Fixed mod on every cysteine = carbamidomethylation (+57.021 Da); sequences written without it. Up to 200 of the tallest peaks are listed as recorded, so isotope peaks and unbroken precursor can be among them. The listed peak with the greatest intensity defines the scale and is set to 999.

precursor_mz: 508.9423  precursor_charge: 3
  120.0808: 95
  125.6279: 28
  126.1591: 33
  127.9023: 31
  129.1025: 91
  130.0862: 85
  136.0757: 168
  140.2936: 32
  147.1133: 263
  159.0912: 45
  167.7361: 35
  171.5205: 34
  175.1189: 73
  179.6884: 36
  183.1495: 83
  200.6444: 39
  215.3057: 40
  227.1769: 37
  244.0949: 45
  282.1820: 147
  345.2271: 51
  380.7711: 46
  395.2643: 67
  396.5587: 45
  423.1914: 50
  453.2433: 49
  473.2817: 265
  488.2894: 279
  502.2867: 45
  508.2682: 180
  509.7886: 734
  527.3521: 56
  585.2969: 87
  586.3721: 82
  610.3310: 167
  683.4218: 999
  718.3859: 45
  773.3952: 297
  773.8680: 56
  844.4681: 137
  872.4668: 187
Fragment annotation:
175.1189  y1 +R
345.2271  y3 +VA
473.2817  y4 +Q
586.3721  y5 +L
683.4218  y6 +P
585.2969  b5
453.2433  b4-H2O
Peptide call: QTLQNEQPLQVAR, probability 0.99
Modifications: none; Elemental formula: C64H109N21O22; Theoretical neutral mass: 1523.8056 Da; Share of listed intensity explained: 30%; Bond coverage: 6 of 12

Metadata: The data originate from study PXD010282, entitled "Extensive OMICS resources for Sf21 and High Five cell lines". The study's record names Spodoptera frugiperda and Trichoplusia ni. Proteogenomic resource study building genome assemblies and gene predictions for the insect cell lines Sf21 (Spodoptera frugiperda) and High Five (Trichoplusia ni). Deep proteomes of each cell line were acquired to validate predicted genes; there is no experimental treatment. Sample conditions: strain: High Five; material: cells; extract: tryptic peptides, high pH reversed-phase prefractionated; method: MaxQuant Andromeda peak list, HCD FTMS. Digestion: trypsin. The peak lists were processed by MaxQuant, which moves fragments of known charge to their 1+ m/z.